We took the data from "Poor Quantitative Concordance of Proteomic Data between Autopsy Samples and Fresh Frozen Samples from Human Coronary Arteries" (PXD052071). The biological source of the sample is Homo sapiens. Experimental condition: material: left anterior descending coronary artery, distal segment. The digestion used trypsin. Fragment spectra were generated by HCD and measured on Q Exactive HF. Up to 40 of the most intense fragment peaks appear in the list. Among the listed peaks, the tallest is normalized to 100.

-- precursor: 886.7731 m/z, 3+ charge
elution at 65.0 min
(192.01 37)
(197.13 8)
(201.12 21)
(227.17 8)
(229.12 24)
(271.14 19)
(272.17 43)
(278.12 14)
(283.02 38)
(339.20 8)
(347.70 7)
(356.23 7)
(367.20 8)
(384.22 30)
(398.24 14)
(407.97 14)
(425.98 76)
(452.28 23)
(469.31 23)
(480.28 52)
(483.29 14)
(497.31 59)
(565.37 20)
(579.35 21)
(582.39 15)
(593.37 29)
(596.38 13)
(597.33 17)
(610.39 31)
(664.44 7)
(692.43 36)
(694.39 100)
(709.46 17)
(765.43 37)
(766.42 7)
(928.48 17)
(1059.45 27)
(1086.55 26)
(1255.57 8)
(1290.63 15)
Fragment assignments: y6+ 694.39; y2+ 272.17; y7+ 765.43; b9+ 1059.45; y10+ 1086.55; b2+ 229.12; a2+ 201.12; y8+ 928.48; y5+ 597.33; y12+ 1290.63; b11+ 1255.57; y6++ 347.70
Likeliest peptide: VELNDGHFM(ox)PVLGFGTYAPPEVPR
Est. probability: 0.90
Theoretical neutral mass: 2657.2948 Da | Precursor mass error: +1.0 ppm | Bond coverage: 10 of 23 | Taxon: Homo sapiens | Residues the ladder does not order: V1-E2, L3-M9, P10-V11, G13-F14, G15-T16, P20-V22, P23-R24